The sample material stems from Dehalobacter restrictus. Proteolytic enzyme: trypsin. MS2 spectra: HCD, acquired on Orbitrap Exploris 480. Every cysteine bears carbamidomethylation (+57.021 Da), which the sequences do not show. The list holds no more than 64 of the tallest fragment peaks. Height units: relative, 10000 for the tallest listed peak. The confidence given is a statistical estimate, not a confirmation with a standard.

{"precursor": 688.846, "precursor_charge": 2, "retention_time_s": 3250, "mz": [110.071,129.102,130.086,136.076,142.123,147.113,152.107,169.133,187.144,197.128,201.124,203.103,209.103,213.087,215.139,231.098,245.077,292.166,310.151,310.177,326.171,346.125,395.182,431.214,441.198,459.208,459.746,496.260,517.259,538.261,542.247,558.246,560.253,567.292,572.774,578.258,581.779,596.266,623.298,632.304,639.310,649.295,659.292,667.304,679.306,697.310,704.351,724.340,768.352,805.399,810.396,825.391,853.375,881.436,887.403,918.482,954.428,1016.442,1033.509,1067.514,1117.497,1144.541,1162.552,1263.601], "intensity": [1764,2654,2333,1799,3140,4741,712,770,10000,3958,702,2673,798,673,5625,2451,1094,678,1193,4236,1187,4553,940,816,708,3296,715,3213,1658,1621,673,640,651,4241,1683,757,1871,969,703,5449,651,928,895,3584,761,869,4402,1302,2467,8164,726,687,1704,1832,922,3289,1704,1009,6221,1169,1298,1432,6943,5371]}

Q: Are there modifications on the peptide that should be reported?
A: No modification to report.

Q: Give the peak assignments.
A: 147.11 y1; 310.18 y2; 496.26 y3; 567.29 y4; 704.35 y5; 805.40 y6; 918.48 y7; 459.75 y7++; 1033.51 y8; 517.26 y8++; 1162.55 y9; 581.78 y9++; 1263.60 y10; 632.30 y10++; 215.14 b2; 459.21 b4; 810.40 b7; 881.44 b8; 1067.51 b9; 129.10 y1-H2O; 130.09 y1-NH3; 292.17 y2-H2O; 1144.54 y9-H2O; 572.77 y9-H2O++; 623.30 y10-H2O++; 197.13 b2-H2O; 326.17 b3-H2O; 441.20 b4-H2O; 187.14 a2; 431.21 a4; 203.10 int. TE-CO; 209.10 int. HA; 213.09 int. TE-H2O; 231.10 int. TE; 245.08 int. ED; 310.15 int. THA; 346.13 int. TED; 395.18 int. HAW; 558.25 int. HAWY; 110.07 imm(H); 136.08 imm(Y)

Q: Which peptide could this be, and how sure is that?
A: ITEDITHAWYK [99%]

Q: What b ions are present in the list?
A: b2, b4, b7, b8 and b9.